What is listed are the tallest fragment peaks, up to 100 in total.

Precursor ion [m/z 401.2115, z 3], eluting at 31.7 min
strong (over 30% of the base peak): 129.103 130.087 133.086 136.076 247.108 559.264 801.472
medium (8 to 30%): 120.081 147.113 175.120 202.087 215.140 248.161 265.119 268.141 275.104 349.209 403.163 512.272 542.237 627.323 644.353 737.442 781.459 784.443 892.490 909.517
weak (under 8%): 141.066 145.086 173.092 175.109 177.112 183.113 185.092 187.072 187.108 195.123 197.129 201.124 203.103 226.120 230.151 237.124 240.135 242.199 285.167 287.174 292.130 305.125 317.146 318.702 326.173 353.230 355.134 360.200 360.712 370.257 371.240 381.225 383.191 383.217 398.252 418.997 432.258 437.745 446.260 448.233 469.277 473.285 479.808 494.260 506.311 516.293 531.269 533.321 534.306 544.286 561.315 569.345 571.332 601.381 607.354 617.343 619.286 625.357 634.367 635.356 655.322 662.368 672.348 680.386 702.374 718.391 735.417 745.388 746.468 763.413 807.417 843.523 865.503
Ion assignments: 147.113 [y1], 248.161 [y2], 349.209 [y3], 175.109 [y3++], 512.272 [y4], 625.357 [y5], 781.459 [y6], 909.517 [y7], 129.103 [y1-H2O], 130.087 [y1-NH3], 230.151 [y2-H2O], 494.260 [y4-H2O], 892.490 [y7-NH3], 446.260 [y7-H2O++], 275.104 [b2-H2O], 403.163 [b3-H2O], 559.264 [b4-H2O], 672.348 [b5-H2O], 265.119 [a2], 398.252 [int QRI], 448.233 [int YQR], 534.306 [int RIYT], 561.315 [int YQRI], 136.076 [imm Y]
Interpretation: EYQRIYTTK, probability 99%
Calculated mass: 1200.6139 Da
Bond coverage: 7 of 8
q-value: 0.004
Source protein: Neuroblast differentiation-associated protein AHNAK (AHNAK, Q09666)
Organism: Homo sapiens
Measured neutral mass: 1200.613 Da
Stretches of unproven order: E1-Y2

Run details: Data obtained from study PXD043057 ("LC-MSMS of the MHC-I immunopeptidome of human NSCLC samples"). Taxon: Homo sapiens. Proteogenomic study of the MHC class I immunopeptidome of primary non-small cell lung cancer tumors, using sample-specific RNA-seq databases to identify MHC I-associated peptides and classify them as mutated or unmutated tumor antigens. All runs are tumor samples from individual patients, some injected twice, with no treatment or control groups. Sample conditions: material: lung tumor tissue; clinical group: non-small cell lung carcinoma; extract: MHC class I immunoprecipitation (W6/32), eluted peptides. The workflow contained no protease digestion step. Data acquired on orbitrap.